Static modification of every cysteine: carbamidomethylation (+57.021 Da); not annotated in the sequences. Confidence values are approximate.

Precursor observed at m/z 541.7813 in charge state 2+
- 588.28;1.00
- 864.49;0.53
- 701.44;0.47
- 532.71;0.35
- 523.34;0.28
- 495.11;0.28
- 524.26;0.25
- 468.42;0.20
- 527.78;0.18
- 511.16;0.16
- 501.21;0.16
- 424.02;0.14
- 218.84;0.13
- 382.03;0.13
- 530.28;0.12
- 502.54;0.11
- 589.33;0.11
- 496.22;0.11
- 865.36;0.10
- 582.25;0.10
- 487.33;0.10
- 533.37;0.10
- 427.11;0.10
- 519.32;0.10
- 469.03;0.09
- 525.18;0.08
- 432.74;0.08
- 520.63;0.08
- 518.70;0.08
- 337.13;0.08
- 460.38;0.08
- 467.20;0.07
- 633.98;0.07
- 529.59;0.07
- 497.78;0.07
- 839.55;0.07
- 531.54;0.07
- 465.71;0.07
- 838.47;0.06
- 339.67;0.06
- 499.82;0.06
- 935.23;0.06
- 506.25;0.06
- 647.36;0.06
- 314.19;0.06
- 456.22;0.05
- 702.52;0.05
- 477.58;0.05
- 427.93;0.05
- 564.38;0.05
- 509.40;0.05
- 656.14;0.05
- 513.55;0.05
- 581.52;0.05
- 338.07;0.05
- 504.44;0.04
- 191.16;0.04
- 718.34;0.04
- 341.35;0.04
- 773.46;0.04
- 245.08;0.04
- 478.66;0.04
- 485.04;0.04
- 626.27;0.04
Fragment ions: a2+ at 191.16, b2+ at 218.84, b3+ at 382.03, y7++ at 432.74, a4+ at 467.20, b4+ at 495.11, b4+ isotope at 496.22, y4+ at 501.21, y8++ at 506.25, parent-H2O++ at 532.71, b5-H2O+ at 564.38, b5+ at 582.25, y5+ at 588.28, y5+ isotope at 589.33, y6+ at 701.44, y6+ isotope at 702.52, y7+ at 864.49, y7+ isotope at 865.36
Proposed sequence: AFYISPQEK
Reliability: near certain, 99%
PTMs: none
Formula: C51H75N11O15
Precursor error: +3.4 ppm
Matched intensity: 50%
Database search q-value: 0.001
Protein: Translation initiation factor, putative (Tb05.26K5.1010, Q57ZT3)
Residues: 237-245
Species: Trypanosoma brucei
Precursor neutral mass: 1081.548 Da
Order not fixed by the main ion series: P6-K9

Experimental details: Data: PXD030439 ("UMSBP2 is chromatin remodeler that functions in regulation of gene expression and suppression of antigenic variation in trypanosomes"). Species: Trypanosoma brucei. Sample conditions: material: cell lysate; treatment: affinity pull-down with TbUMSBP2 bait; extract: high-salt eluate, SDS-PAGE gel band, tryptic digest. Protease for the digest: trypsin. Fragment spectra were generated by CID and measured on LTQ Orbitrap. Fragment tolerance: 0.5 m/z.